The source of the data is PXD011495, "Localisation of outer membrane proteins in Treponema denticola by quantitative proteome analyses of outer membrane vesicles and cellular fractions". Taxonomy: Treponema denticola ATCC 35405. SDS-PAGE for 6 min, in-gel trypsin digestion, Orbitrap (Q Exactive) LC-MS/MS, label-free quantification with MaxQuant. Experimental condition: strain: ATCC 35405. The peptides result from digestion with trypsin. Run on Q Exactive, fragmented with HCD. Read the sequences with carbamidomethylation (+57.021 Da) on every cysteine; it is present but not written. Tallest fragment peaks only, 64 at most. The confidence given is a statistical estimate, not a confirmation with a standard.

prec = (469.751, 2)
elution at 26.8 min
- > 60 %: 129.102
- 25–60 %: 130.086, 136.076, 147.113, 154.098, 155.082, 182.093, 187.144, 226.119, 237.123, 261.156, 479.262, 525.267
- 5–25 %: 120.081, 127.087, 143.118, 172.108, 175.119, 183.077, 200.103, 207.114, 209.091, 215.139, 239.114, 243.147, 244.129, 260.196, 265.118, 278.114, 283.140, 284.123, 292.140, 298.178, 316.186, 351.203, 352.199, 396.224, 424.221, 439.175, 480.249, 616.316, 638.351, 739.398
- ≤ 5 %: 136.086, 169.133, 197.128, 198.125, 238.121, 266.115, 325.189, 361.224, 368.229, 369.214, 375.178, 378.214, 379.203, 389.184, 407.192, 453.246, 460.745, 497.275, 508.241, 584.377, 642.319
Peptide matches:
1) QATLTYNK (0.99)
Chemical formula: C41H67N11O14
Calculated mass: 937.4869 Da
Explained intensity: 66%
Bonds covered: 6 of 7
Source protein: Phosphoribosylformylglycinamidine synthase subunit PurQ (purQ, Q73MV2)
Residues: 127-134
Order not fixed by the main ion series: Q1-A2
Peak assignments: 129.102: y1-H2O | 261.156: y2 | 136.076: imm. Y | 147.113: y1 | 525.267: y4 | 130.086: y1-NH3 | 187.144: internal TL-CO | 182.093: b2-H2O | 237.123: internal TY-CO | 244.129: y2-NH3 | 424.221: y3 | 283.140: b3-H2O | 172.108: a2 | 215.139: internal TL | 265.118: internal TY | 183.077: b2-NH3 | 396.224: b4-H2O | 284.123: b3-NH3 | 278.114: internal YN | 298.178: internal TLT-H2O | 200.103: b2 | 243.147: y2-H2O | 739.398: y6 | 638.351: y5 | 316.186: internal TLT | 460.745: precursor-H2O(2+) | 497.275: b5-H2O | 508.241: y4-NH3 | 407.192: y3-NH3 | 197.128: internal TL-H2O